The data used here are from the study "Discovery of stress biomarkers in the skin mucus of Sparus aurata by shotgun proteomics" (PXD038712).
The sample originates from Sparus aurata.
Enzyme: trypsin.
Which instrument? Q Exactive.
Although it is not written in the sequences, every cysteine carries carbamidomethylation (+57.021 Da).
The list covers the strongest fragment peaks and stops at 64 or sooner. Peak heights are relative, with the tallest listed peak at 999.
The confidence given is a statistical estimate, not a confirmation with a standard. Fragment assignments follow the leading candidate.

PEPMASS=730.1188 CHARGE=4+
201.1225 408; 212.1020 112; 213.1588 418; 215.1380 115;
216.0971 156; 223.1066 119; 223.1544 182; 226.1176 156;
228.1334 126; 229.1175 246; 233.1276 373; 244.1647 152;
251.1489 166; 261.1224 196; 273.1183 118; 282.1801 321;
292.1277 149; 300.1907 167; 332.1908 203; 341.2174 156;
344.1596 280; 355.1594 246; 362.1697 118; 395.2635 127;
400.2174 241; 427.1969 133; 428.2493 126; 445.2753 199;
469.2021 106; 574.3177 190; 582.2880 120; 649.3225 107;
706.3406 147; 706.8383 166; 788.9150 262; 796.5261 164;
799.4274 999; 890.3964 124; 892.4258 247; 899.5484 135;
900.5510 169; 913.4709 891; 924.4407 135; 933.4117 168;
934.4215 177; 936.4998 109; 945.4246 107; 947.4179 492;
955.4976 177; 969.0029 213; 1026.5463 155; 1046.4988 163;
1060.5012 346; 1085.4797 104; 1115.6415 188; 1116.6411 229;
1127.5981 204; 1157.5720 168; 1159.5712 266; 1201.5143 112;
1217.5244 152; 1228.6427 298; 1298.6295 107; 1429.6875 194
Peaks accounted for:
332.1908  y_3
445.2753  y_4
574.3177  y_5
799.4274  y_7
400.2174  y_7²⁺
913.4709  y_8
1026.5463  y_9
1127.5981  y_10
1228.6427  y_11
213.1588  b_2
341.2174  b_3
955.4976  b_8
1157.5720  b_10
1429.6875  b_13
201.1225  y_2-NH3
428.2493  y_4-NH3
649.3225  b_12-H2O²⁺
706.3406  b_13-H2O²⁺
706.8383  b_13-NH3²⁺
212.1020  internal-NP
215.1380  internal-TI
216.0971  internal-TN
226.1176  internal-PQ
228.1334  internal-VQ
233.1276  internal-PY-CO
261.1224  internal-PY
273.1183  internal-GTN
344.1596  internal-PYT-H2O
355.1594  internal-PQE
362.1697  internal-PYT
469.2021  internal-NPQE
582.2880  internal-PQEIN
Call: IVQTYHVNMAGTNPYTTINPQEINAK, 0.99
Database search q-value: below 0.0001 | Protein: Actinin, alpha 1 (ACTN1, A0A671YBY3) | Location: 578-603 | Protein's organism: Sparus aurata | Neutral mass: 2916.446 Da